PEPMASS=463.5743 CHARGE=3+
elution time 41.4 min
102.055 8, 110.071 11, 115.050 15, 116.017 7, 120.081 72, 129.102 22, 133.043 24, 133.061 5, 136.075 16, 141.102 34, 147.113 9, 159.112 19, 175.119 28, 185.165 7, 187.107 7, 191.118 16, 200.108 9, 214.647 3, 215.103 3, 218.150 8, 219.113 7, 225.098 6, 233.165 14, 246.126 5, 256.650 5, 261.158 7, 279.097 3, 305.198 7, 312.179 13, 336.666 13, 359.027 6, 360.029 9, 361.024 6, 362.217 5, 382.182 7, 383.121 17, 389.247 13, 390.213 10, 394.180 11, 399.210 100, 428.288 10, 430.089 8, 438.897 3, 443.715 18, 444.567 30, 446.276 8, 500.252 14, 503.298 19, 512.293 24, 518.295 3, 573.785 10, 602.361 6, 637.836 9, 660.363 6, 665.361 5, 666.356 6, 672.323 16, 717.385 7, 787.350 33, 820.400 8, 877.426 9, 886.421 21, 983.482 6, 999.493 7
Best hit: K[+114.0429]FIVDC[+57.0215]ISHR
Certainty: 0.99
Molecular formula: C60H97N19O17S
Monoisotopic mass: 1387.7031 Da
Mass error: -1.4 ppm
Intensity explained: 61%
Backbone bonds with an ion: 9 of 9
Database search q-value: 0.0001
Protein: Protein mono-ADP-ribosyltransferase PARP14 (Parp14, Q2EMV9)
Protein positions: 202-211
Protein's organism: Mus musculus
Measured neutral mass: 1387.701 Da
Interpreted peaks:
- immonium H, 110.07
- immonium F, 120.08
- immonium C(cam), 133.04
- y1, 175.12
- int VD-28, 187.11
- y3^2+, 200.11
- int VD, 215.10
- int SH, 225.10
- int FI-28, 233.17
- y4^2+, 256.65
- int FI, 261.16
- y2, 312.18
- y5^2+, 336.67
- a2, 362.22
- y3-17, 382.18
- b2, 390.21
- y6^2+, 394.18
- y3, 399.21
- y7^2+, 443.72
- y8^2+, 500.25
- b3, 503.30
- y4, 512.29
- y9^2+, 573.79
- b4, 602.36
- y5, 672.32
- b5, 717.39
- y6, 787.35
- b6, 877.43
- y7, 886.42
- y8, 999.49

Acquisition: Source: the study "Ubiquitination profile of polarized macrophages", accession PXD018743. Source organism: Mus musculus. Sample details: material: macrophages; treatment: lipopolysaccharide; extract: K-ε-GG ubiquitin remnant peptide enrichment. Protein digestion was performed with trypsin. The fragmentation method was HCD, and the measurements were made on Q Exactive.